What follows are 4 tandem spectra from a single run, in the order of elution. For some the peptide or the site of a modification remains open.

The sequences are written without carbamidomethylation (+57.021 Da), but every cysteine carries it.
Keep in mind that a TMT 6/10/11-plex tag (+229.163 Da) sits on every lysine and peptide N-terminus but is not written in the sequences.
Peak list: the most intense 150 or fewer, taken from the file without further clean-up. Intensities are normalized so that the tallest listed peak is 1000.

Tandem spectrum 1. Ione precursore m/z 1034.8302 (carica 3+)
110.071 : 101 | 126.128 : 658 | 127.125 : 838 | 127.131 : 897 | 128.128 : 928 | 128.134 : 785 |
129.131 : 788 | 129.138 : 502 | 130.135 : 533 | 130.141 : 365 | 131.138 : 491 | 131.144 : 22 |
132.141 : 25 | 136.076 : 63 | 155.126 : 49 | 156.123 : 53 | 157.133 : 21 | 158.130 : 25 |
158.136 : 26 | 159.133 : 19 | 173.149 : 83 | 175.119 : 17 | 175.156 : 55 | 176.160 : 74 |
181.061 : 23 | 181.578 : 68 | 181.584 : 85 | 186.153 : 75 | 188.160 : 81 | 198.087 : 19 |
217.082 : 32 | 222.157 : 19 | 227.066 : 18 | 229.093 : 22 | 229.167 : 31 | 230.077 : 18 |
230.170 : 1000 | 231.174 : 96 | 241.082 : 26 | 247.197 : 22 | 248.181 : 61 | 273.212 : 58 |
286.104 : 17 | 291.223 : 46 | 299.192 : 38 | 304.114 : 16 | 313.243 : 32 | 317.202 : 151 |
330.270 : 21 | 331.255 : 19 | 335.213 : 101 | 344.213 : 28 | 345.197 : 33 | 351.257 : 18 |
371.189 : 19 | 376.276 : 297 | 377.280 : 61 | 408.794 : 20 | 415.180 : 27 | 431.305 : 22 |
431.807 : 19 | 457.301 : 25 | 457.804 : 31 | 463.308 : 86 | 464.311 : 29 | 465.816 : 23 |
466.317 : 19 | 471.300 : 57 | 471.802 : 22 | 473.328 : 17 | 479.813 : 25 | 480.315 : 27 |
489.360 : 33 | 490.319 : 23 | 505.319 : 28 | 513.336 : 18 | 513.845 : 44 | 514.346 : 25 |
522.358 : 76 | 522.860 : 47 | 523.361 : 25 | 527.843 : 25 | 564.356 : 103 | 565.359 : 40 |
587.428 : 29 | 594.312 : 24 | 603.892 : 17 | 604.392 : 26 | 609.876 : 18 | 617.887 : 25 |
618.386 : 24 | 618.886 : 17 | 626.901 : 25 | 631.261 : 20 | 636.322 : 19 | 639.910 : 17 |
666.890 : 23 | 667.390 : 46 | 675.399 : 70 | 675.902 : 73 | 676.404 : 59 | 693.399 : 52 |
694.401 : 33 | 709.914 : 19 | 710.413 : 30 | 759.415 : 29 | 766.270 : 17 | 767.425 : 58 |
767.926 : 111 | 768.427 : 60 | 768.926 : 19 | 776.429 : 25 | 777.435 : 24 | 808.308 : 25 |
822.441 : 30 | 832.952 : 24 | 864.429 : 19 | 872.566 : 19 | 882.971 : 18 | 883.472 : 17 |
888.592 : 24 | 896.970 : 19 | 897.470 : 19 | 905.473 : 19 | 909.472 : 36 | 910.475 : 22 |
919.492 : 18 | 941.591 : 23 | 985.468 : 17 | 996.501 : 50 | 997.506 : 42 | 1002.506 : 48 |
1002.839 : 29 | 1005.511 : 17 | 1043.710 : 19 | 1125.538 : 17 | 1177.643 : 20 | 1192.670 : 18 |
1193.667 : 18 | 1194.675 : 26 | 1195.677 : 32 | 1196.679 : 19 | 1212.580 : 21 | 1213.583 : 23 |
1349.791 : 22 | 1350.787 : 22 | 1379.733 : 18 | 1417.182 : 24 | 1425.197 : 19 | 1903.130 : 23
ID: KRTNIYDS[Phospho]DEESESSEETSK with an M+1 precursor
ID confidence: 90%
Other contenders: KRTNIYDSDEES[Phospho]ESSEETSK with an M+1 precursor (confidence 10%)
Too few site-determining ions to place the modification firmly.
Modifications: phosphorylation on S8
Cleavages seen: 13 of 19
Protein's organism: Plasmodium falciparum
Annotated peaks under the best match:
ion	m/z
tag reporter	126.128
tag reporter	127.125
tag reporter	127.131
tag reporter	128.128
tag reporter	128.134
tag reporter	129.131
tag reporter	129.138
tag reporter	130.135
tag reporter	130.141
tag reporter	131.138
tag reporter	131.144
tag reporter M+1	132.141
imm(Y)	136.076
intact tag	230.170
intact tag M+1	231.174
internal SES-H2O	286.104
internal SES	304.114
y1	376.276
y1 M+1	377.280
y2	463.308
y2 M+1	464.311
b4-NH3²⁺	471.300
b4-NH3²⁺ M+1	471.802
b4²⁺	479.813
b4²⁺ M+1	480.315
b5-NH3²⁺	527.843
y3	564.356
y3 M+1	565.359
b1	587.428
b6²⁺	617.887
b6²⁺ M+1	618.386
b6²⁺ M+2	618.886
b7-NH3²⁺	666.890
b7-NH3²⁺ M+1	667.390
b7²⁺	675.399
b7²⁺ M+1	675.902
b7²⁺ M+2	676.404
y4	693.399
y4 M+1	694.401
b8-H3PO4²⁺	709.914
b8-H3PO4²⁺ M+1	710.413
b9-H3PO4²⁺	767.425
b9-H3PO4²⁺ M+1	767.926
b9-H3PO4²⁺ M+2	768.427
b9-H3PO4²⁺ M+3	768.926
y5	822.441
y6	909.472
y6 M+1	910.475
b4-NH3	941.591
y7	996.501
y7 M+1	997.506
y8	1125.538
y9	1212.580
y9 M+1	1213.583
b7	1349.791
b7 M+1	1350.787

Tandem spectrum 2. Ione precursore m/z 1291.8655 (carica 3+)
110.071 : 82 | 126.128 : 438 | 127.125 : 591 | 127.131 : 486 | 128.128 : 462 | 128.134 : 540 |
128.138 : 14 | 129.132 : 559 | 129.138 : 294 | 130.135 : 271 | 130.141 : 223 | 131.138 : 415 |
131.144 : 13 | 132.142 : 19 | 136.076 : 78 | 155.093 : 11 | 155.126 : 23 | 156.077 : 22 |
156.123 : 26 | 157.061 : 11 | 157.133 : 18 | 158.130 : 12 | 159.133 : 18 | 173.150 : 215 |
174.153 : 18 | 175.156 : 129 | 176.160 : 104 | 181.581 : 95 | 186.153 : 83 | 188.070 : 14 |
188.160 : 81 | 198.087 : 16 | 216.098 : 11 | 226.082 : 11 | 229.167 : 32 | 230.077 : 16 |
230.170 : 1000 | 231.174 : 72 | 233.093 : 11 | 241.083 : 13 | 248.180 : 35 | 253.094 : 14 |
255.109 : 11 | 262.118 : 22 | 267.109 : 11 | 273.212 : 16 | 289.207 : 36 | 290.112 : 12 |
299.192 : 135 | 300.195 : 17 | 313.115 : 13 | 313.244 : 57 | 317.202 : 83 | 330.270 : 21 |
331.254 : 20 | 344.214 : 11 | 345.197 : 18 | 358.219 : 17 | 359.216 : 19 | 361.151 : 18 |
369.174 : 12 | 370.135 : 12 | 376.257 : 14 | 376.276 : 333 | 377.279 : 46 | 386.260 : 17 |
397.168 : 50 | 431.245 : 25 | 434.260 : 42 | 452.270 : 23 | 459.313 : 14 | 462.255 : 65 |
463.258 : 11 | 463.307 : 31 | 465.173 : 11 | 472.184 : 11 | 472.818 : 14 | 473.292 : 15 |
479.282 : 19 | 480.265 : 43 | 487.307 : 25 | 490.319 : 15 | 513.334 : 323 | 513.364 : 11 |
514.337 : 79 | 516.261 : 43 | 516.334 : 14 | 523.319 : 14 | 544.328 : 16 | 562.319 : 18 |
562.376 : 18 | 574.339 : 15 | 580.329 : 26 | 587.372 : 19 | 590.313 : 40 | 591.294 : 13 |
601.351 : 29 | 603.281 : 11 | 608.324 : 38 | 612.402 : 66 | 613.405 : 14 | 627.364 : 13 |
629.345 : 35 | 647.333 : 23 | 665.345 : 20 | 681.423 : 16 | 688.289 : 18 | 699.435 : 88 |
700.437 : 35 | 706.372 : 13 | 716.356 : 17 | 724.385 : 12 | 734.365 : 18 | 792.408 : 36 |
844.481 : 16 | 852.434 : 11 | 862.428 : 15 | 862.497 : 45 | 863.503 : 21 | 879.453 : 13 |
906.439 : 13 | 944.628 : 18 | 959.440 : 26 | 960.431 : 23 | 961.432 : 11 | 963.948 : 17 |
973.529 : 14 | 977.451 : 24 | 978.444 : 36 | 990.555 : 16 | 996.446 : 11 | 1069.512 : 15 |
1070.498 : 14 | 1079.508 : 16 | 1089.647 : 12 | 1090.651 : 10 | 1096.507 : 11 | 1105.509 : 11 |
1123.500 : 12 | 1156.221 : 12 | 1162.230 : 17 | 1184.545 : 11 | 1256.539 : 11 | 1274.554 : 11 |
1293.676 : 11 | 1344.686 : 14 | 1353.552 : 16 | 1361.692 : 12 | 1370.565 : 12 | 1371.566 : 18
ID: SYQGS[Phospho]QDYDDKES[Phospho]VNS[Phospho]S[Phospho]SQQYSVHK
ID confidence: 20%
Other contenders: SYQGS[Phospho]QDYDDKES[Phospho]VNSS[Phospho]S[Phospho]QQYSVHK (confidence 20%); SYQGS[Phospho]QDYDDKES[Phospho]VNS[Phospho]SS[Phospho]QQYSVHK (confidence 15%); SYQGS[Phospho]QDYDDKESVNS[Phospho]S[Phospho]S[Phospho]QQYSVHK (confidence 15%); another sequence or form (confidence 30%)
Too few site-determining ions to place the modification firmly.
Annotated peaks under the best match:
ion	m/z
imm(H)	110.071
tag reporter	126.128
tag reporter	127.125
tag reporter	127.131
tag reporter	128.128
tag reporter	128.134
tag reporter	128.138
tag reporter	129.132
tag reporter	129.138
tag reporter	130.135
tag reporter	130.141
tag reporter	131.138
tag reporter	131.144
tag reporter M+1	132.142
imm(Y)	136.076
intact tag	230.170
intact tag M+1	231.174
a1	289.207
b1	317.202
y1	376.276
y1 M+1	377.279
a2	452.270
b2-H2O	462.255
b2-H2O M+1	463.258
b2	480.265
y2	513.334
y2 M+1	514.337
a3	580.329
b3-H2O	590.313
b3-NH3	591.294
b3	608.324
y3	612.402
y3 M+1	613.405
b4-H2O	647.333
b4	665.345
y4-H2O	681.423
y4	699.435
y4 M+1	700.437
b5-H3PO4	734.365
y5-H2O	844.481
b6-H3PO4	862.428
y5	862.497
y5 M+1	863.503
y6-NH3	973.529
b7-H3PO4	977.451
y6	990.555
b10-H3PO4	1370.565
b10-H3PO4 M+1	1371.566

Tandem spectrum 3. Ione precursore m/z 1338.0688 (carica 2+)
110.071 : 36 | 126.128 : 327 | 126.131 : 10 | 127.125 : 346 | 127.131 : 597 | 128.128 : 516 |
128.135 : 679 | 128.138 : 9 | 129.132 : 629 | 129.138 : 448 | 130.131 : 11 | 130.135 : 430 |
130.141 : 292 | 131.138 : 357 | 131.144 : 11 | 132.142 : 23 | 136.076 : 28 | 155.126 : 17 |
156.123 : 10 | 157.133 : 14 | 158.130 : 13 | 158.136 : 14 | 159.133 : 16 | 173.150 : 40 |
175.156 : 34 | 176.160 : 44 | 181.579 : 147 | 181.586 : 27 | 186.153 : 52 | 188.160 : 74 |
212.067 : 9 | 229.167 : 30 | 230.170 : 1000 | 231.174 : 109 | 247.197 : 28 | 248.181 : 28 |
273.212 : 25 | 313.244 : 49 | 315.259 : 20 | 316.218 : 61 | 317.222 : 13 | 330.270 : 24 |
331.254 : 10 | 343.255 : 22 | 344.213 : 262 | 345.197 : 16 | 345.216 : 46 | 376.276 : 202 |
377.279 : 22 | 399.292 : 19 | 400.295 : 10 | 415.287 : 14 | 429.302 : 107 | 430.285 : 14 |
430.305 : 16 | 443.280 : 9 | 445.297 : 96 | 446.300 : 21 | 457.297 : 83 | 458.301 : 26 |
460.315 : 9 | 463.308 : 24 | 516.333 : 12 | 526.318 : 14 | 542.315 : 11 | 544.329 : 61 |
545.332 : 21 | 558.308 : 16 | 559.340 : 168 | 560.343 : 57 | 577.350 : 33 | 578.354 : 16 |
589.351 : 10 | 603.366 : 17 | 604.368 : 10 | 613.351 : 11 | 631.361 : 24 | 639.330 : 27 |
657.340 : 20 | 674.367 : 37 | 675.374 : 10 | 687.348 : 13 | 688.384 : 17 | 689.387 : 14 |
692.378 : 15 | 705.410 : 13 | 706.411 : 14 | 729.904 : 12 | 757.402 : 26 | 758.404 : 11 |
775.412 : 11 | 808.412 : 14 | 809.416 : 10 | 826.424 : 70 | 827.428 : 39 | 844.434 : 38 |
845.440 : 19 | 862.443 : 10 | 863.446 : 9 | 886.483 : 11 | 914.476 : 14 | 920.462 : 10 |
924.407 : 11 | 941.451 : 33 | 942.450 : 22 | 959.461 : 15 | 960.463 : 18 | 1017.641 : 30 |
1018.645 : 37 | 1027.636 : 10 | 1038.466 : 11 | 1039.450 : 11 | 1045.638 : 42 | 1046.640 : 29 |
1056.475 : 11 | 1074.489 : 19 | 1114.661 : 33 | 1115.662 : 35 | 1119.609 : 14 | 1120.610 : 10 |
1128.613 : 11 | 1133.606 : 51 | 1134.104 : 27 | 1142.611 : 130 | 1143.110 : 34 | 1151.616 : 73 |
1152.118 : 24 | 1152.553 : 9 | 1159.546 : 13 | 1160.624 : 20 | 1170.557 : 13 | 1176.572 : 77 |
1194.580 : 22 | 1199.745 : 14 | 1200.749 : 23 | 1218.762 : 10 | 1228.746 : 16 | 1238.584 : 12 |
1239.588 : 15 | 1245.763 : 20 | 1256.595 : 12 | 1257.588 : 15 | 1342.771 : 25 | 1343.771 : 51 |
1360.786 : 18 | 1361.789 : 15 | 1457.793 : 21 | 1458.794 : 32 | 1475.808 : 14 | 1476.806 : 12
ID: unassigned

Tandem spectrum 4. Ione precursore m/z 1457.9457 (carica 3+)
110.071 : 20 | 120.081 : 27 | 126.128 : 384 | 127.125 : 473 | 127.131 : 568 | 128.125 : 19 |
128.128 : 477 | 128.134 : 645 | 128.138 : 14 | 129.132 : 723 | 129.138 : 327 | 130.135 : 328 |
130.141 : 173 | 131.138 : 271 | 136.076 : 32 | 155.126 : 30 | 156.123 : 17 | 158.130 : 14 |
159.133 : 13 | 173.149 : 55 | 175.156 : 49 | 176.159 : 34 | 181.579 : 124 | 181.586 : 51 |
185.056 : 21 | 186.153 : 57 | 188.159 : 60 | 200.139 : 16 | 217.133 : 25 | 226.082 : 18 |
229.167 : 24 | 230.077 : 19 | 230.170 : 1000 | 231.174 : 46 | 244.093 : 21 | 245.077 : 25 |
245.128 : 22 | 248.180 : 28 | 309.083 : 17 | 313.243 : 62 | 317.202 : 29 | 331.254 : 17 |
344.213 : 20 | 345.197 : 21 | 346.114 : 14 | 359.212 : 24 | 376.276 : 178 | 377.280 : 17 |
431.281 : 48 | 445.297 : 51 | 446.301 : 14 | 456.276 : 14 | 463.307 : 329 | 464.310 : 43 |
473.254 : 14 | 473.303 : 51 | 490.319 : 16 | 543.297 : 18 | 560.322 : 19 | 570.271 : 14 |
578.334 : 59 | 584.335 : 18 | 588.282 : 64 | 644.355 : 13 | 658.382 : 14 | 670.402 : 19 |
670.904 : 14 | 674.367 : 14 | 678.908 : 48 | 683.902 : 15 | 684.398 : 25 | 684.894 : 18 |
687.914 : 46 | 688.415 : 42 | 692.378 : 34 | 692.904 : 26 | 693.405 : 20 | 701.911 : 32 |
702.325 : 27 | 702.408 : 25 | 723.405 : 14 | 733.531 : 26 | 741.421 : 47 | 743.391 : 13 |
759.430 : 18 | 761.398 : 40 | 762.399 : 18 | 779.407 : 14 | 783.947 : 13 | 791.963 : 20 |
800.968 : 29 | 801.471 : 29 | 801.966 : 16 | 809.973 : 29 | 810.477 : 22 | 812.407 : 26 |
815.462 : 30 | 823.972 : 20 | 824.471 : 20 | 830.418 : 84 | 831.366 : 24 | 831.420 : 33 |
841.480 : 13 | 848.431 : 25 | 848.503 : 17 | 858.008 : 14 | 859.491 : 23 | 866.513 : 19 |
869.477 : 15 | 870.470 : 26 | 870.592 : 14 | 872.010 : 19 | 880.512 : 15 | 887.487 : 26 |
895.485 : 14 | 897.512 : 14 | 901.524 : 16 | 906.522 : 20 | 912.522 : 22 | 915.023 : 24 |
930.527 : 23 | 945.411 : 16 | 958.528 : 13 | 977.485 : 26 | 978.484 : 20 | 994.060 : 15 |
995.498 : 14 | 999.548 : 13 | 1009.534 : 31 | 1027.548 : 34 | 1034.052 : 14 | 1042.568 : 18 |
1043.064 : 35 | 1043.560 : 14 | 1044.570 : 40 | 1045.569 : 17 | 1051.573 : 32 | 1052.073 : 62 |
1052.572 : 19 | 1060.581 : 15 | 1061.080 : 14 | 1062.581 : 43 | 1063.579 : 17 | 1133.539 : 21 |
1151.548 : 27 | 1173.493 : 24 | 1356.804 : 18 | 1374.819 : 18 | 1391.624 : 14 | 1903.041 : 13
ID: SRQGTQASKPFLS[Phospho]SADNEEDEES[Phospho]S[Phospho]FSS[Phospho]NDSK
ID confidence: 85%
Other contenders: SRQGTQASKPFLS[Phospho]SADNEEDEES[Phospho]S[Phospho]FS[Phospho]SNDSK (confidence 10%)
Too few site-determining ions to place the modification firmly.
Modifications: phosphorylation on S13, phosphorylation on S23, phosphorylation on S24 and phosphorylation on S27
Precursor mass error: +0.0 ppm
Cleavages seen: 13 of 30
Protein's organism: Plasmodium falciparum
Annotated peaks under the best match:
ion	m/z
imm(F)	120.081
tag reporter	126.128
tag reporter	127.125
tag reporter	127.131
tag reporter	128.125
tag reporter	128.128
tag reporter	128.134
tag reporter	128.138
tag reporter	129.132
tag reporter	129.138
tag reporter	130.135
tag reporter	130.141
tag reporter	131.138
intact tag	230.170
intact tag M+1	231.174
b1	317.202
y1	376.276
y1 M+1	377.280
y2-H2O	445.297
y2-H2O M+1	446.301
b2-NH3	456.276
y2	463.307
y2 M+1	464.310
b2	473.303
y3-H2O	560.322
y3	578.334
b3-NH3	584.335
b4	658.382
y4-H2O	674.367
y4	692.378
b9-H2O²⁺	692.904
b9-H2O²⁺ M+1	693.405
b9²⁺	701.911
b9²⁺ M+1	702.408
b5-H2O	741.421
b5	759.430
y5-H3PO4	761.398
y5-H3PO4 M+1	762.399
b11-NH3²⁺	815.462
b11²⁺	823.972
b11²⁺ M+1	824.471
y6-H3PO4	848.431
a6	859.491
b6-H2O	869.477
b6-NH3	870.470
b12²⁺	880.512
b6	887.487
b13-H3PO4²⁺	915.023
a7	930.527
b7	958.528
b15-H3PO4²⁺	994.060
y7-H3PO4	995.498
b8-H2O	1027.548
b16-H3PO4²⁺	1051.573
b16-H3PO4²⁺ M+1	1052.073
b16-H3PO4²⁺ M+2	1052.572

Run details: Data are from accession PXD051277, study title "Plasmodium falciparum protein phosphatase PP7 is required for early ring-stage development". Material from Plasmodium falciparum 3D7 was analysed. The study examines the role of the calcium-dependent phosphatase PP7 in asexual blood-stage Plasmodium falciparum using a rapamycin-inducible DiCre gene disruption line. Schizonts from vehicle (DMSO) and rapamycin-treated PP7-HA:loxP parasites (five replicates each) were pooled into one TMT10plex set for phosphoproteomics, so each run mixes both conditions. Sample conditions: strain: 3D7 DiCre PP7-HA:loxP; material: schizonts (saponin-lysed parasite pellet); medium: RPMI 1640 with Albumax II in human erythrocytes; extract: SMOAC phosphopeptide enrichment, basic reversed-phase fractionation; tmt channels: vehicle (DMSO) vs rapamycin-induced PP7 disruption, 5 each; fraction: fraction 4. Proteins were proteolysed with trypsin. Acquired on Orbitrap Eclipse with HCD.